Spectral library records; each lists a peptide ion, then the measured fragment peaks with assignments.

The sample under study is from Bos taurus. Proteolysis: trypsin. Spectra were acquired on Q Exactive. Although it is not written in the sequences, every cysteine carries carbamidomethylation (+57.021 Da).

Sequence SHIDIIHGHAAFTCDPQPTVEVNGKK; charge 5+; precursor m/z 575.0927
101.07		15 imm Q
102.06		10 imm E
110.07		12 imm H
115.09		33
120.08		49 imm F
129.10		27 y1-H2O
133.04		17 imm C(cam)
136.08		12
147.11		11 y1
171.11		13 internal PT-CO
173.13		15 internal TV-CO
175.12		13
181.10		11 internal PT-H2O
187.11		100
198.12		12 internal PQ-CO
199.11		10 internal PT
201.12		26 internal TV
203.09		13
215.10		36
217.14		13
225.10		49 b2
226.12		65 internal PQ
245.13		12
276.07		13 internal CD
302.31		8
302.32		10
338.18		14 b3
344.15		17
377.11		11 internal TCD
446.27		39 y4
453.21		13 b4
486.28		38 y9 2+
491.77		8
505.76		15 b9 2+
528.93		13
541.28		23 b10 2+
545.34		13 y5
559.26		17 b15 3+
566.30		11 b5
576.80		46 b11 2+
598.84		18 y11 2+
599.95		19
640.34		11 internal PTVEVN
645.37		13
650.34		23 b12 2+
674.39		23 y6
689.87		10
691.85		19 b13-H2O 2+
745.39		9
745.89		15
754.39		25
754.89		36
773.45		27 y7
808.46		12
829.38		9 b15-H2O 2+
838.39		31 b15 2+
874.50		16 y8
899.42		25
907.53		19
921.48		9
930.44		9
953.54		10 y9-H2O
971.56		86 y9
1050.52		17
Confidence: 0.99